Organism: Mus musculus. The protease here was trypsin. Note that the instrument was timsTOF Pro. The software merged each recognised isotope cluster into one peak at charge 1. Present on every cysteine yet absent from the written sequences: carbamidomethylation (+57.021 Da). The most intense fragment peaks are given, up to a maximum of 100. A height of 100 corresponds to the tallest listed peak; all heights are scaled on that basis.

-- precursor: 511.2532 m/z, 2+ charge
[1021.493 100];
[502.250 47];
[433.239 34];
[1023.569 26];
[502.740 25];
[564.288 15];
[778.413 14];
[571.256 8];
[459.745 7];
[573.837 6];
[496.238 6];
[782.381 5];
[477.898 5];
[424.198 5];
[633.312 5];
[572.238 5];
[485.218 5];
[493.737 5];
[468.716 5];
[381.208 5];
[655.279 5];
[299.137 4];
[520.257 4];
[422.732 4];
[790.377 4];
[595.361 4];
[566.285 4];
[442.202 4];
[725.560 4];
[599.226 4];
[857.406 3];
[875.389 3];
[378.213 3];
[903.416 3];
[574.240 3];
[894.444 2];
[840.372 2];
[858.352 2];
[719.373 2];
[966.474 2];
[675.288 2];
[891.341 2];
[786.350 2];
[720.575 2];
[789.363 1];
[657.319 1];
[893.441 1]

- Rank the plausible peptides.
  QDK[hydroxyisobutyryl]MTNAK
P(correct): 90%

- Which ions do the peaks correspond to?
  precursor 1021.49
precursor-H2O²⁺ 502.25
y4 433.24
precursor-NH3²⁺ 502.74
y5 564.29
y6 778.41
b4-H2O 571.26
b4-NH3 572.24
b7 875.39
b7-NH3 858.35
b6-H2O 786.35
y7 893.44

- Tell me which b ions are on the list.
  b7.

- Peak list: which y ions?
  y4, y5, y6 and y7.

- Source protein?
  Ras GTPase-activating-like protein IQGAP1 (Iqgap1, Q9JKF1), residues 267 to 274 (shared; other genes: 1).

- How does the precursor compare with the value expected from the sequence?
  The deviation from the calculated m/z of 511.2528 is +0.8 ppm.